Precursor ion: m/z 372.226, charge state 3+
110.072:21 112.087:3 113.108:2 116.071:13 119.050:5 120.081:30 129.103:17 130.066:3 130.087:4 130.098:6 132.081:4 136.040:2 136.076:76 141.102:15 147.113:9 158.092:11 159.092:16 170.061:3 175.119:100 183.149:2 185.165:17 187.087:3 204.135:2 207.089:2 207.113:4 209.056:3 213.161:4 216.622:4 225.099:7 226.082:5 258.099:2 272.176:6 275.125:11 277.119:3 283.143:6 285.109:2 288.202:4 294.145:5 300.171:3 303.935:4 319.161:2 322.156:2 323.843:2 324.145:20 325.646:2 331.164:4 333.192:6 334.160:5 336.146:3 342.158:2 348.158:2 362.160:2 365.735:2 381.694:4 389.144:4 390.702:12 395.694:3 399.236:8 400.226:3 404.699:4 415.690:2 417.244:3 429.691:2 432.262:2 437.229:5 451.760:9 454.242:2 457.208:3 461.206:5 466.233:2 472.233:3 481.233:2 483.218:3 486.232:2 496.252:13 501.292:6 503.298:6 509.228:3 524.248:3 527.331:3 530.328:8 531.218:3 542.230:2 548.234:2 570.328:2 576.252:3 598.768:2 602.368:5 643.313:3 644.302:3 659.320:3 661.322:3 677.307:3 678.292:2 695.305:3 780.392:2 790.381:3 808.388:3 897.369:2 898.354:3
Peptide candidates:
  IVGDKVAVWK (90%)
Modified residues: none
Chemical formula: C53H87N13O13
Bond coverage: 8 of 9
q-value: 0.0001
Residues whose order the peaks leave open: G3-D4
What each peak is:
- 185.165: a2
- 129.103: y1-H2O
- 159.092: immonium W
- 147.113: y1
- 451.760: y8++
- 333.192: y2
- 501.292: y9++
- 503.298: y4
- 602.368: y5
- 213.161: b2
- 130.087: y1-NH3
- 432.262: y3
- 365.735: y6++

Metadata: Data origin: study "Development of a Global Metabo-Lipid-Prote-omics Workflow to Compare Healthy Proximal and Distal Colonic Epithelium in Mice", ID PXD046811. Species sampled: Mus musculus. The sample: genotype: wild type; health: healthy. Proteolytic enzyme: trypsin. Mass spectrometer: Q Exactive HF-X. Fragmentation method: HCD.